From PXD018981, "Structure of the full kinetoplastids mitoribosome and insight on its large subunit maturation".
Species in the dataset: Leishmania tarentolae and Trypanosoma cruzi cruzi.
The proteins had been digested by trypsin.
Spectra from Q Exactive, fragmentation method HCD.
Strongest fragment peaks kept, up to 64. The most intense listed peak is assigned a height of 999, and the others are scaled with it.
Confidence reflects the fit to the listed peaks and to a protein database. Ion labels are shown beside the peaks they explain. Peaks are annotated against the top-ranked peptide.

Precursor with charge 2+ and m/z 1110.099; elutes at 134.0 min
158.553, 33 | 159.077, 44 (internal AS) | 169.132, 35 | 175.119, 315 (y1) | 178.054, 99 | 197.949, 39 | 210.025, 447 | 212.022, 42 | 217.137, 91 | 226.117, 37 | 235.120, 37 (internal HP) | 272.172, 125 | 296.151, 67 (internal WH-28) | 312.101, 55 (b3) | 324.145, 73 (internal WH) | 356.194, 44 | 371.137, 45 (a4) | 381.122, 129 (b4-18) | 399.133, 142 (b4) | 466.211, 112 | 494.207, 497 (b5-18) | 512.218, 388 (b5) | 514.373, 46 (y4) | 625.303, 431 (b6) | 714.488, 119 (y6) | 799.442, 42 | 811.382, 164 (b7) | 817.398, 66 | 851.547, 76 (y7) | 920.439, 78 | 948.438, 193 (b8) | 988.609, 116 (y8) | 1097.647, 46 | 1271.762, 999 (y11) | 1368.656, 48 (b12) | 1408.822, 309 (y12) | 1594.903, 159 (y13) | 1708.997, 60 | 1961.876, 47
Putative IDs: {"C(pyrocam)PASILWHPSVHHSLLLLR": "70%"}